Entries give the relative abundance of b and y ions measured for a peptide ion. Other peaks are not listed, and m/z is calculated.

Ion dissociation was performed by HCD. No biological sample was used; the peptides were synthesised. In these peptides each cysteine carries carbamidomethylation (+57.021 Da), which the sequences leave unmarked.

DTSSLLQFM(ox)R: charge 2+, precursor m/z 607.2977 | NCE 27
175.119 10 y1
217.082 26 b2
304.114 2 b3
322.154 9 y2
355.686 2 y5++
391.146 8 b4
412.228 5 y6++
455.744 2 y7++
469.223 36 y3
499.260 7 y8++
504.230 10 b5
597.281 71 y4
617.314 6 b6
710.365 100 y5
745.373 1 b7
823.449 29 y6
892.441 3 b8
910.482 33 y7
997.514 36 y8

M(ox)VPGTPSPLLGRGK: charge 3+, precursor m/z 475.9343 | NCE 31
147.113 3 y1
204.134 2 y2
247.111 28 b2
265.674 2 y5++
344.164 1 b3
370.742 33 y7++
414.259 4 y8++
417.257 23 y4
462.785 33 y9++
502.233 7 b5
513.309 12 y10++
530.341 31 y5
541.819 6 y11++
590.346 100 y12++
639.880 1 y13++
643.425 13 y6
686.318 2 b7
740.478 44 y7
827.510 11 y8
924.562 55 y9
1025.610 2 y10
1082.632 7 y11

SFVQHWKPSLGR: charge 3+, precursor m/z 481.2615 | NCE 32
175.119 4 y1
232.140 3 y2
235.108 34 b2
265.158 21 y5++
329.206 4 y6++
334.176 3 b3
345.224 5 y3
422.245 4 y7++
432.257 17 y4
490.775 47 y8++
529.309 100 y5
554.804 9 y9++
599.294 4 b5
604.338 43 y10++
657.404 22 y6
677.873 6 y11++
785.373 2 b6
843.484 22 y7
980.542 7 y8

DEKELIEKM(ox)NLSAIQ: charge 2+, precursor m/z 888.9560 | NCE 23
147.076 27 y1
245.077 2 b2
260.160 30 y2
331.198 6 y3
373.172 4 b3
418.230 10 y4
502.214 13 b4
531.314 3 y5
615.298 22 b5
623.803 2 b10++
645.357 2 y6
680.345 8 b11++
723.861 10 b12++
728.383 32 b6
759.379 58 b13++
766.921 10 y13++
792.392 2 y7
815.921 100 b14++
831.443 13 y14++
857.425 33 b7
920.487 10 y8
985.520 6 b8
1049.530 15 y9
1132.555 2 b9
1162.614 9 y10
1246.598 3 b10
1275.698 4 y11
1359.682 7 b11
1404.740 3 y12
1446.714 3 b12
1517.752 2 b13

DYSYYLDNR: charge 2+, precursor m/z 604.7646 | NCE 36
175.119 69 y1
279.098 37 b2
289.162 100 y2
366.130 14 b3
404.189 18 y3
517.273 39 y4
680.336 69 y5
843.400 38 y6
930.432 75 y7

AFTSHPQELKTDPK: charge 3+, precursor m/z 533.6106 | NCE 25
147.113 2 y1
219.113 4 b2
244.166 61 y2
528.290 3 y9++
544.251 3 b5
570.296 1 b10++
596.820 2 y10++
640.336 3 y11++
678.333 100 b12++
690.859 21 y12++
764.394 2 y13++
898.405 2 b8
1011.489 3 b9
1055.573 1 y9

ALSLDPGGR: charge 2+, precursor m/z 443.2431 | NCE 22
185.128 49 b2
193.611 1 y4++
251.124 1 y5++
272.160 15 b3
351.182 10 y7++
385.245 2 b4
386.215 68 y4
407.725 6 y8++
500.271 7 b5
501.242 31 y5
614.326 16 y6
701.358 100 y7